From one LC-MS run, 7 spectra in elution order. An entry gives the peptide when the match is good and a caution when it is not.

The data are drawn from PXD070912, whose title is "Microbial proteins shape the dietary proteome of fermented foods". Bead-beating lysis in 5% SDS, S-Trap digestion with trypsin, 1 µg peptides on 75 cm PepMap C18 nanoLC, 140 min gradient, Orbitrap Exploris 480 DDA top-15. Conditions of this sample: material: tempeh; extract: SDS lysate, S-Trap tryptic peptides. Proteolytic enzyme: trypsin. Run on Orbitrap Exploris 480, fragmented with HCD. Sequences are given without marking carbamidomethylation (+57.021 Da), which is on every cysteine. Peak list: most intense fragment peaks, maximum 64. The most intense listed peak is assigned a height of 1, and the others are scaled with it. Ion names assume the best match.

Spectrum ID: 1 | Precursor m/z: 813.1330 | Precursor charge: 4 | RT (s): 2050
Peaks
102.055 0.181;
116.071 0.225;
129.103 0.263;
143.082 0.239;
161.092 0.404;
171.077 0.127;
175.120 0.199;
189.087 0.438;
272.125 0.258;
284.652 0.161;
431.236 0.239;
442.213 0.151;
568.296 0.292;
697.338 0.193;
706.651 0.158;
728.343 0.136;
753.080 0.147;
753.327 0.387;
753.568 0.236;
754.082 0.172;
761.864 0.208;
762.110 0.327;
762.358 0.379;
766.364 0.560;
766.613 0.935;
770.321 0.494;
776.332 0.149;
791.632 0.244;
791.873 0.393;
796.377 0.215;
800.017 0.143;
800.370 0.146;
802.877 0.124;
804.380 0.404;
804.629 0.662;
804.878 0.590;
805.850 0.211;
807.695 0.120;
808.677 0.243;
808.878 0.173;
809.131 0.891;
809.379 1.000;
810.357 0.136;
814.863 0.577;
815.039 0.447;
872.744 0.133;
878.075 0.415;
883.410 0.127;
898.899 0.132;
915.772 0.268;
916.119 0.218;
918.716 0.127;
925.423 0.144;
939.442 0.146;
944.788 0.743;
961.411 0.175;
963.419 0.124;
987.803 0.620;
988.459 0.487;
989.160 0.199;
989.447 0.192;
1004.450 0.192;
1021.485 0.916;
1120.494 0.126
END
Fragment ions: 189.087 = b2 | 161.092 = a2 | 568.296 = y5 | 272.125 = b3-18 | 431.236 = y4 | 796.377 = y13^2+ | 175.120 = y1 | 697.338 = y6 | 102.055 = immonium E | 808.878 = p-17^4+ | 284.652 = y5^2+ | 442.213 = y7^2+ | 171.077 = b2-18 | 883.410 = y7
Plausible peptides:
#1 STTESIQRGQGQQEQHEQGEKWEHGAQR (confidence 0.90)
Chemical formula: C132H205N47O50 | Calculated mass: 3248.4943 Da | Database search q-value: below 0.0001 | Precursor neutral mass: 3248.503 Da | Stretches of unproven order: S1-T2, T3-Q15, H16-K21, G25-Q27

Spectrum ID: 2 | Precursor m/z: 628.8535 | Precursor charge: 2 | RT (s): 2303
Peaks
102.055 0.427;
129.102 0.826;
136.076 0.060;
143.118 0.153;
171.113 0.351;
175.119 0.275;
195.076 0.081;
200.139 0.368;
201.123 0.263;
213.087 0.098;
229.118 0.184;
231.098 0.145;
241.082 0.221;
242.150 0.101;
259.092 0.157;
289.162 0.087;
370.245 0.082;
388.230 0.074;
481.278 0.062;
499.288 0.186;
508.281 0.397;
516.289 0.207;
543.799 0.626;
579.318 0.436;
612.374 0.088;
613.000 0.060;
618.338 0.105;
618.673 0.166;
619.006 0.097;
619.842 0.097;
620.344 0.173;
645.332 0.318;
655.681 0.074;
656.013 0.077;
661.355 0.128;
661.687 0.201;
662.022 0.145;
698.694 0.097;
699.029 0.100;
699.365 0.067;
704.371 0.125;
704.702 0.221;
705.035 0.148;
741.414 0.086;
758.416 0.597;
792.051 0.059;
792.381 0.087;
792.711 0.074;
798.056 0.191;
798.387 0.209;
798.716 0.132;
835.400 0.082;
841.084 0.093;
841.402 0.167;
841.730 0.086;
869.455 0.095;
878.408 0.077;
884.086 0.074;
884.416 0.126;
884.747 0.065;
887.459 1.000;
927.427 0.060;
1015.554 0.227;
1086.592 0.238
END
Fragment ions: 887.459 = y7 | 543.799 = y9^2+ | 758.416 = y6 | 579.318 = y10^2+ | 102.055 = immonium E | 508.281 = y8^2+ | 200.139 = internal-AK | 171.113 = b2 | 645.332 = y5 | 175.119 = y1 | 1086.592 = y9 | 1015.554 = y8 | 516.289 = y4 | 499.288 = b5 | 620.344 = p-17^2+ | 143.118 = a2 | 242.150 = b3 | 619.842 = p-18^2+ | 869.455 = y7-18 | 612.374 = b6 | 289.162 = y2 | 741.414 = b7 | 370.245 = b4 | 388.230 = y3 | 481.278 = b5-18
Plausible peptides:
#1 VAAKELEQVNR (confidence 0.99)
Chemical formula: C53H93N17O18 | Calculated mass: 1255.6884 Da | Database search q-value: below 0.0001 | Precursor neutral mass: 1255.692 Da | Stretches of unproven order: none

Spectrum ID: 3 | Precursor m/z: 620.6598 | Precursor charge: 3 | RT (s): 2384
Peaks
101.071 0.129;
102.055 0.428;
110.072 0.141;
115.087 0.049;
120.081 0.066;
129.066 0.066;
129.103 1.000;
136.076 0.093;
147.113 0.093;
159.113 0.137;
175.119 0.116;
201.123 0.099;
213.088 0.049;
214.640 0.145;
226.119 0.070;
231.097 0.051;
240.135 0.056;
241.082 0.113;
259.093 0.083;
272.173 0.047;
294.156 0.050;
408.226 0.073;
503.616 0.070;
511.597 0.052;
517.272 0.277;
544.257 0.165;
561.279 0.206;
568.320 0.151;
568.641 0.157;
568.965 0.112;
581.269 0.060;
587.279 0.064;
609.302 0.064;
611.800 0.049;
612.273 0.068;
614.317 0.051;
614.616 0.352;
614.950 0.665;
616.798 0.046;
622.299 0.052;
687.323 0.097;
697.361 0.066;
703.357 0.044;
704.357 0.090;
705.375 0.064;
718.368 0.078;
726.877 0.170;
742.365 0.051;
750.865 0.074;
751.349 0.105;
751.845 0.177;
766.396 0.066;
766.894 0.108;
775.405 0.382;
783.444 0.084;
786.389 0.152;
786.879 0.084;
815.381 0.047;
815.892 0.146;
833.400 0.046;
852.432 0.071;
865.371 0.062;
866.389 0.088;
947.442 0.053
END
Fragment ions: 775.405 = y15^2+ | 517.272 = y15^3+ | 726.877 = y14^2+ | 786.389 = b16-17^2+ | 214.640 = y3^2+ | 101.071 = immonium Q | 175.119 = y1 | 766.894 = y15-17^2+ | 718.368 = y14-17^2+ | 408.226 = b4 | 766.396 = y7-18 | 120.081 = immonium F | 272.173 = y2
Plausible peptides:
#1 [-17.0265]-QAKPPGRPFGGPSGDRPR (confidence 0.90)
Chemical formula: C81H126N28O23 | Calculated mass: 1858.9551 Da | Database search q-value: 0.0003 | Precursor neutral mass: 1858.958 Da | Stretches of unproven order: Q1-K3, P5-D15

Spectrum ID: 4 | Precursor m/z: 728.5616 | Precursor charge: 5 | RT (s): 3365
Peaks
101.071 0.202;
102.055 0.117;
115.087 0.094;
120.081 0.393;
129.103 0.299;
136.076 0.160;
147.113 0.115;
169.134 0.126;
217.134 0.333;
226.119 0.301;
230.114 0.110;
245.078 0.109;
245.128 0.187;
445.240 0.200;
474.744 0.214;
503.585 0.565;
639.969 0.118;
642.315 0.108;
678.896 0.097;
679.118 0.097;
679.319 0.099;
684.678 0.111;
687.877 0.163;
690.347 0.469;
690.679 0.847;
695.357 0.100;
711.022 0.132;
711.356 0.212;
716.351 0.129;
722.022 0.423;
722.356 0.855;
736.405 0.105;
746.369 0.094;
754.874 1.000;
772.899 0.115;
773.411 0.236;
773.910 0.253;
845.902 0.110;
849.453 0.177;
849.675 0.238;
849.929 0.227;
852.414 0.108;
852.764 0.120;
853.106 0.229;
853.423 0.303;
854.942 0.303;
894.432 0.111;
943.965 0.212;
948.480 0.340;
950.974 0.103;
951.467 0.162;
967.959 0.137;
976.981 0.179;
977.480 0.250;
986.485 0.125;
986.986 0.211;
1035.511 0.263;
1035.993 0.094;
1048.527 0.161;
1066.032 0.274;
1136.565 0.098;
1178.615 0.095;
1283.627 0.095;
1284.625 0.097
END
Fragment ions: 754.874 = y13^2+ | 503.585 = y13^3+ | 120.081 = immonium F | 948.480 = y8 | 217.134 = a2 | 129.103 = y1-18 | 1066.032 = b19^2+ | 1035.511 = y9 | 853.106 = y23^3+ M+1 | 474.744 = y8^2+ | 711.356 = b19^3+ M+1 | 101.071 = immonium Q | 445.240 = y4 | 245.128 = b2 | 136.076 = immonium Y | 967.959 = b17^2+ | 711.022 = b19^3+ | 852.764 = y23^3+ | 102.055 = immonium E | 147.113 = y1 | 642.315 = y11^2+ | 736.405 = y6 | 1136.565 = y10 | 1284.625 = y11 M+1 | 1283.627 = y11 | 746.369 = y13-17^2+
Plausible peptides:
#1 FPPQQQQTQPGKEHAMTPVPQFTSPDYKPSNK (confidence 0.90)
Chemical formula: C162H244N44O50S | Calculated mass: 3637.7624 Da | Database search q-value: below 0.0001 | Precursor neutral mass: 3637.772 Da | Stretches of unproven order: F1-P2, P3-Q9, P10-T17, P18-V19, P20-Q21, P25-D26, Y27-K28, P29-N31

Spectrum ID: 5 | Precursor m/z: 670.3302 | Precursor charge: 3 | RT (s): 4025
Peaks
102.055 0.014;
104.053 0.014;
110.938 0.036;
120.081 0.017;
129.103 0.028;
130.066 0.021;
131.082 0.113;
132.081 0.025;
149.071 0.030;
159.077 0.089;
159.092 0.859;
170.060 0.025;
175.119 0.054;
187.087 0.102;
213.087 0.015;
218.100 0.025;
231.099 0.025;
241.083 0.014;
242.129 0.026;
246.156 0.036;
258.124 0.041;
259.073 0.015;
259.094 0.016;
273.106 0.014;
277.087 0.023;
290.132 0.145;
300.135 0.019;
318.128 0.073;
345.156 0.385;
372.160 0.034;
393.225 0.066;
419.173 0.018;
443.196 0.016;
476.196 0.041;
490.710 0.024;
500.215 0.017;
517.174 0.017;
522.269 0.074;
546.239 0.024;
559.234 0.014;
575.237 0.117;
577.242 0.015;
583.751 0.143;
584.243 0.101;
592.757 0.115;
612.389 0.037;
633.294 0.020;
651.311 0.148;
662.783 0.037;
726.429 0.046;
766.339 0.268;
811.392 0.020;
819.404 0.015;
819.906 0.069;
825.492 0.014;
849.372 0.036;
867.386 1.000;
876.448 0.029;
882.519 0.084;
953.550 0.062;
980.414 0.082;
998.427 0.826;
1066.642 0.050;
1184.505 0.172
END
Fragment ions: 129.103 = y1-18 | 231.099 = a2 | 120.081 = immonium F | 259.094 = b2 | 819.404 = y14^2+ | 102.055 = a1 | 241.083 = b2-18
Plausible peptides:
#1 EEIGEENKQSSLEEIFK (confidence 0.60)
Precursor neutral mass: 2007.969 Da

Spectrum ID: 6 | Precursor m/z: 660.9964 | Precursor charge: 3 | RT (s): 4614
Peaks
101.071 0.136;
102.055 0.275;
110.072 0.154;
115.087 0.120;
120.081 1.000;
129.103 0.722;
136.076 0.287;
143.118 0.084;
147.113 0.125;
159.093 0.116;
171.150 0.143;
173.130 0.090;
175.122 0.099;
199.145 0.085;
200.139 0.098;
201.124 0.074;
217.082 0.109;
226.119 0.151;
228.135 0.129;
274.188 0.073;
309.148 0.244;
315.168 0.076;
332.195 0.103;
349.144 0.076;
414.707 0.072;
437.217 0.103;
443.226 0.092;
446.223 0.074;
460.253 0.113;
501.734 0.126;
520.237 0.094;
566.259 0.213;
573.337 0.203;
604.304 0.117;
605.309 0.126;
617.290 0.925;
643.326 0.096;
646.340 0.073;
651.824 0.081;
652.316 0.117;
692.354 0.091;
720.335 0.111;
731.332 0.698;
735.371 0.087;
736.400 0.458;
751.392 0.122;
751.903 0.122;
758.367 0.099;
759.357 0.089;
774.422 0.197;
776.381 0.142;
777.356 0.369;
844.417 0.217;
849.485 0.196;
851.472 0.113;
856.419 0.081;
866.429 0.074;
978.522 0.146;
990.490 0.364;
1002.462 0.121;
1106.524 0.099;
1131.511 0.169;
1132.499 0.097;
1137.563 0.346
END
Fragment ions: 120.081 = b3-18^2+ | 617.290 = y6 | 129.103 = y1-18 | 731.332 = y7 | 990.490 = b10 | 1137.563 = b11 | 102.055 = immonium E | 309.148 = y6^2+ | 844.417 = y8 | 774.422 = b8 | 228.135 = internal-IN | 147.113 = y1 | 604.304 = b6 | 652.316 = y12-17^2+ | 217.082 = internal-TD | 1106.524 = y10 | 200.139 = b2 | 643.326 = b7-18 | 520.237 = y5 | 651.824 = y12-18^2+ | 315.168 = internal-KGE
Plausible peptides:
#1 AKGEAFGITDFINPGDSNK (confidence 0.99)
Chemical formula: C87H133N23O30 | Calculated mass: 1979.9589 Da | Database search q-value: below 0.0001 | Precursor neutral mass: 1979.967 Da | Stretches of unproven order: A1-K2, G3-F6, G7-I8, G15-N18

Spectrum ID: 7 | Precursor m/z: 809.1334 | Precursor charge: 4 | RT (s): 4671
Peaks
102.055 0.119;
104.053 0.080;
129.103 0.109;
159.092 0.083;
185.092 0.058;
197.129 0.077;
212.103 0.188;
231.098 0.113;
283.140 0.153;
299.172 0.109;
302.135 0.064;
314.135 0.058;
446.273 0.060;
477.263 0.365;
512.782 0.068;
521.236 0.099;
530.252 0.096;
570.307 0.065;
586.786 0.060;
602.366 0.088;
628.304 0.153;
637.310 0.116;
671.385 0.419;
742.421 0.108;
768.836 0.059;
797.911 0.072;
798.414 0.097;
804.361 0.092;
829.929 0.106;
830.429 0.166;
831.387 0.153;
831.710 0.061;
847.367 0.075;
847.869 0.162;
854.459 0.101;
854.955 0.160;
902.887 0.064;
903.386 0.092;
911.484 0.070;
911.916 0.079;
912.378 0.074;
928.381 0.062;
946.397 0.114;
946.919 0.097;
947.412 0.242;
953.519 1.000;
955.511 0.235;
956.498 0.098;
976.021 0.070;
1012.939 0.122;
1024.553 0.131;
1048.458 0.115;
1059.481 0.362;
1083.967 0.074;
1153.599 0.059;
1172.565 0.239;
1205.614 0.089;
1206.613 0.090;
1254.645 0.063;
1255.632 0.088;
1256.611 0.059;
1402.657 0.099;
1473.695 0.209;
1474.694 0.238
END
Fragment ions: 212.103 = b3-18 | 129.103 = y1-18 | 946.919 = y17^2+ | 530.252 = b6 | 903.386 = y16-17^2+ M+1 | 104.053 = immonium M | 847.367 = y15^2+ | 902.887 = y16-17^2+
Plausible peptides:
#1 ATGSNVITPGGLAAMAQSAAAYNADCKHDQDK (confidence 0.60)
Precursor neutral mass: 3232.504 Da